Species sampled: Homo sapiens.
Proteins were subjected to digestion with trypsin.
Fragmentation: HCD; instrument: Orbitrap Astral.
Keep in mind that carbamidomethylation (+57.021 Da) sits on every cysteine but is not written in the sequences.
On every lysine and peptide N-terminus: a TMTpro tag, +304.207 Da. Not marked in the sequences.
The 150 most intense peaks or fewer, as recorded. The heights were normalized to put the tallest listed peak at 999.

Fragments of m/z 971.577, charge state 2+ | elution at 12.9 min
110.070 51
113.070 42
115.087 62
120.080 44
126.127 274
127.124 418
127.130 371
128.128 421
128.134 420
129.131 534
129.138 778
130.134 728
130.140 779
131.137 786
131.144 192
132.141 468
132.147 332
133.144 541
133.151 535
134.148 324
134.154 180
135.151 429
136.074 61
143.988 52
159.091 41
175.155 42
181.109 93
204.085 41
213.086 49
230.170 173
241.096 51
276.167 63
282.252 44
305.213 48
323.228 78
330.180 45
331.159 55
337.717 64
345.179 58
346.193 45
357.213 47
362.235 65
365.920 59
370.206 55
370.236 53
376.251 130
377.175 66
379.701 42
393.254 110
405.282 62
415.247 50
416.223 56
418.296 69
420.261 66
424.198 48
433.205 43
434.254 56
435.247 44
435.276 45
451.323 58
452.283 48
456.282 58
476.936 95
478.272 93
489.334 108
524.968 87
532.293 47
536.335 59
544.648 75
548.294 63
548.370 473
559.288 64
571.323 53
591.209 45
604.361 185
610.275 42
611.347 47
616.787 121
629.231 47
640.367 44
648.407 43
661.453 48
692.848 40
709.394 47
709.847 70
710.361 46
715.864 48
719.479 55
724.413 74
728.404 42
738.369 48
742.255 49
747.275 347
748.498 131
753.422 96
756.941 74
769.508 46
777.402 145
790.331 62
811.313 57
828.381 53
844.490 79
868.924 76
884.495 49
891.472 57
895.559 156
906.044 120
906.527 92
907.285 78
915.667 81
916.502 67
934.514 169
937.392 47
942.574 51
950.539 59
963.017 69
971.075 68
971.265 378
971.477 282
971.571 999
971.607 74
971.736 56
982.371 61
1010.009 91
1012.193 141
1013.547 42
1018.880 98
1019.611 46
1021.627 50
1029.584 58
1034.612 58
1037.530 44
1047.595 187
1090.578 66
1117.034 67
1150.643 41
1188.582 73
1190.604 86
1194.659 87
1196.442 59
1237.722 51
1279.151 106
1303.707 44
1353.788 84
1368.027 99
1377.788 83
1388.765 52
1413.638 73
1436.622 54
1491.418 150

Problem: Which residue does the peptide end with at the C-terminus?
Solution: K, lysine.

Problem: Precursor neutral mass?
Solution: The neutral mass is 1941.139 Da, from (m/z − 1.00728) × 2.

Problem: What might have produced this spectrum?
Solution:
* AIDTTQLFSLPK (prob. 99%)

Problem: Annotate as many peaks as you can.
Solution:
971.57  precursor++
131.14  reporter
130.14  reporter
129.14  reporter
130.13  reporter
133.14  reporter
133.15  reporter
129.13  reporter
548.37  y2
132.14  reporter
135.15  reporter
128.13  reporter
128.13  reporter
127.12  reporter
127.13  reporter
132.15  reporter
134.15  reporter
126.13  reporter
131.14  reporter
1047.60  b7
604.36  b3
134.15  reporter
934.51  b6
895.56  y5
748.50  y4
376.25  b1
489.33  b2
1194.66  b8
916.50  b6-H2O
451.32  y1
1029.58  b7-H2O
331.16  TTQ internal
1237.72  y8
661.45  y3
305.21  cleaved tag
120.08  Imm-F

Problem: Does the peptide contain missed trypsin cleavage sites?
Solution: Zero.

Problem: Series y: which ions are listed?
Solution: y1, y2, y3, y4, y5 and y8.

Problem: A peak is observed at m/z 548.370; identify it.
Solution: Peak m/z 548.370 -> y2: the last 2 residues (PK), charge 1+.

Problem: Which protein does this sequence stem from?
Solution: Phosphoenolpyruvate carboxykinase [GTP], mitochondrial (PCK2, Q16822), residues 589 to 600.